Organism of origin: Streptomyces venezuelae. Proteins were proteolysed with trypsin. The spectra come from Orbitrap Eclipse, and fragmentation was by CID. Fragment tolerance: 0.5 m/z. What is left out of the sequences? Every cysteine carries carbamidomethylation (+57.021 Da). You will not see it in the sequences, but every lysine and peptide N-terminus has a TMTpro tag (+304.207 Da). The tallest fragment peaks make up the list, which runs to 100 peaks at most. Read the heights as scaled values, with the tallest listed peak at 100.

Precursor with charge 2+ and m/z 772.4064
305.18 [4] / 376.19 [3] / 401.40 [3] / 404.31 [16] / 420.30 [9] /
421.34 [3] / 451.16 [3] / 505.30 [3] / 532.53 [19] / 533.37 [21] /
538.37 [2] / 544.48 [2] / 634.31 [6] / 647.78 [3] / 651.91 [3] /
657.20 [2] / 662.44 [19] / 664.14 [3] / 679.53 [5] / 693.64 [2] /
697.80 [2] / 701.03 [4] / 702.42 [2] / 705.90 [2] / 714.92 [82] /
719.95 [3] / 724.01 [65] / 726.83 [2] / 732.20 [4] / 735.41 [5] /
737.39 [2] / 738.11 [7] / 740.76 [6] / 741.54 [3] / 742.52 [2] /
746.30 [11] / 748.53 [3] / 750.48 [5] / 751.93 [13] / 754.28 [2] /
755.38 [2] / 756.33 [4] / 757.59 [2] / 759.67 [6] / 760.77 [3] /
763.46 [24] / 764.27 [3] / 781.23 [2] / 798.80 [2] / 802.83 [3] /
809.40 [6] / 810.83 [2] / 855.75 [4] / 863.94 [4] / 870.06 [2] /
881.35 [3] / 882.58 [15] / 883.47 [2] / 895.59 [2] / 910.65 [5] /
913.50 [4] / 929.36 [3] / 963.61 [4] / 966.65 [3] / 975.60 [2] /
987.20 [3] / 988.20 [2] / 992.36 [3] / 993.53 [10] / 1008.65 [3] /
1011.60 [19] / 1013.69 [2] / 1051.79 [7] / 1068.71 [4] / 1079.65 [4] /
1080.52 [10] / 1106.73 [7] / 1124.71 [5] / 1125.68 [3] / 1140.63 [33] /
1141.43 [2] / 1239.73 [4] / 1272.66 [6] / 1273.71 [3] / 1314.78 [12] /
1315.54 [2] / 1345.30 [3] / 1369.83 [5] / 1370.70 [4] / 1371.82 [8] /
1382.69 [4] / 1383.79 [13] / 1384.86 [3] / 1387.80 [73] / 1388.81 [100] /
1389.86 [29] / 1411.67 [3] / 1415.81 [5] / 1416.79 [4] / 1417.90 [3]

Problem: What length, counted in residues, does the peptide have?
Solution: The peptide is 11 residues long.

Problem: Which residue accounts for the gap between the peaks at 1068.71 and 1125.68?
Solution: The gap equals 56.97 and corresponds to glycine (G), which has a residue mass of 57.02.

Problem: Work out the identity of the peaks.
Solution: 404.31 b1, 505.30 a2, 533.37 y5 or b2, 662.44 b3, 714.92 b10 2+, 735.41 y7, 763.46 parent-H2O 2+, 882.58 y8, 883.47 y8 M+1, 910.65 b5, 993.53 y9-H2O or b6-H2O, 1011.60 y9 or b6, 1068.71 b7, 1125.68 b8, 1140.63 y10, 1272.66 b9, 1273.71 b9 M+1

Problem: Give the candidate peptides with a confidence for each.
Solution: VEEFTTGGFRP (prob. 0.99)